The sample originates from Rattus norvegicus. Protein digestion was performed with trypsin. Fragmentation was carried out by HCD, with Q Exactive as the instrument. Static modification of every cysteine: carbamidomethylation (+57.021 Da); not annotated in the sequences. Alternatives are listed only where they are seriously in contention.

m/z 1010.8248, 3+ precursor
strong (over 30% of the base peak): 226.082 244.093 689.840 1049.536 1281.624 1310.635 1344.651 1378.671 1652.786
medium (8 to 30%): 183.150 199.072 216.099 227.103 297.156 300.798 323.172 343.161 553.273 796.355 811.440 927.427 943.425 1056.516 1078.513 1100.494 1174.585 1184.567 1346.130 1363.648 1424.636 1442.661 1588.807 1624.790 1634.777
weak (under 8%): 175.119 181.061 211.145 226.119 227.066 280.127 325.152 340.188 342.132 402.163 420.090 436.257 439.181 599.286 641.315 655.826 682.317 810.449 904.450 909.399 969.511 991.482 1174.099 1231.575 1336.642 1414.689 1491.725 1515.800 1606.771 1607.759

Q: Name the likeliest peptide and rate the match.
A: ENVPEDSRPPTGYPLPPQIFNESQYR
Probability: 99%
Other contenders: nothing close

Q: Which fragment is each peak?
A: [(175.119, "y1"), (553.273, "y4"), (682.317, "y5"), (796.355, "y6"), (943.425, "y7"), (1056.516, "y8"), (1184.567, "y9"), (1281.624, "y10"), (641.315, "y10^2"), (1378.671, "y11"), (689.840, "y11^2"), (1588.807, "y13"), (1174.099, "y20^2"), (1344.651, "y23^2"), (244.093, "b2"), (343.161, "b3"), (927.427, "b8"), (1442.661, "b13"), (1652.786, "b15"), (226.082, "b2-H2O"), (227.066, "b2-NH3"), (325.152, "b3-H2O"), (909.399, "b8-H2O"), (1424.636, "b13-H2O"), (1634.777, "b15-H2O"), (216.099, "a2"), (1624.790, "a15"), (183.150, "PL-CO internal"), (211.145, "PL internal"), (226.119, "PQ internal"), (227.103, "PE internal"), (323.172, "PPQ internal"), (342.132, "PED internal"), (436.257, "LPPQ internal")]

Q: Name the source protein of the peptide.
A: SH3 domain-binding glutamic acid-rich-like protein 1 (Sh3bgrl, A0A8I6GHH3), residues 177 to 202 (not unique: other genes encoding it, 2).